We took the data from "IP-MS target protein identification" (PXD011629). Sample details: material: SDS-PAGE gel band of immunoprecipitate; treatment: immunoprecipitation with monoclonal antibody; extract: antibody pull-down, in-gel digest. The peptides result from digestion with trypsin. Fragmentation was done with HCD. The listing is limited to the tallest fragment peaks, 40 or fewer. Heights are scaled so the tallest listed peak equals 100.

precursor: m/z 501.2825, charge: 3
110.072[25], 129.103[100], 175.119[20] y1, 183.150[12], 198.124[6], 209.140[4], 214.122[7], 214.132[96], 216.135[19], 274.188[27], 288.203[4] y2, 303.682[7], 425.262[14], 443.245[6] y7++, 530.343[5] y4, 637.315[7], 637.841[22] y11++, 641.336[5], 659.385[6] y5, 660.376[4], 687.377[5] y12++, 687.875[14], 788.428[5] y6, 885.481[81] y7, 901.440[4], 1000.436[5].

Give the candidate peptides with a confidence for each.
KVSSSKPEENKIR, 99%

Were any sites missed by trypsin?
2 (after K1 and K11).